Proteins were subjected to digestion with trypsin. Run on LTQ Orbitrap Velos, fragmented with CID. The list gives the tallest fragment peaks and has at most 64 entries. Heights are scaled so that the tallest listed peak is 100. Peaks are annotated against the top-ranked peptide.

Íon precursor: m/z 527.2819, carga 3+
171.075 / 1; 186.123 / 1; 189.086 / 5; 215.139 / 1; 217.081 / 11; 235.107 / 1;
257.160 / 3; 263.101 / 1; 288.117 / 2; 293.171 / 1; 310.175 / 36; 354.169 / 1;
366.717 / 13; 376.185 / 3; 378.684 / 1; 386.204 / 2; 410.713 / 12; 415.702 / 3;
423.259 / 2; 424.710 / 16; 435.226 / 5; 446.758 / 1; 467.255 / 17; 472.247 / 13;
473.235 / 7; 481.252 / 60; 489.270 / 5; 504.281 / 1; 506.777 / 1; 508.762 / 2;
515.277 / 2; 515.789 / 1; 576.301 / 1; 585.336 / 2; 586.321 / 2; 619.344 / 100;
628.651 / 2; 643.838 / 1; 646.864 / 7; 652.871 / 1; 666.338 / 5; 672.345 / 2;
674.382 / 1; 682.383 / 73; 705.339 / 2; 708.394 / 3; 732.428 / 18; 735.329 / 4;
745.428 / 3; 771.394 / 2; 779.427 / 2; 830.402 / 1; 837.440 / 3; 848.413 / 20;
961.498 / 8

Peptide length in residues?
Residue count: 14.

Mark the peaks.
internal-GK	186.123
a(2)	189.086
b(2)	217.081
internal-DF-CO	235.107
internal-AGK	257.160
internal-DF	263.101
b(3)	288.117
y(5)^2	310.175
y(6)^2	366.717
internal-DFL	376.185
internal-Q[+0.9840]AGK	386.204
b(8)-H2O^2	415.702
y(7)^2	423.259
b(8)^2	424.710
b(9)-H2O^2	472.247
b(5)	473.235
b(9)^2	481.252
internal-DFLL	489.270
y(4)-H2O	504.281
y(5)	619.344
b(12)^2	643.838
y(11)^2	646.864
y(12)^2	682.383
y(6)	732.428
b(7)	735.329
b(8)-H2O	830.402
b(8)	848.413
b(9)	961.498

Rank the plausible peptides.
  SQ[+0.9840]AGKDFLLPQ[+0.9840]VFK: 0.98

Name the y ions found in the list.
y5, y6, y7, y11 and y12.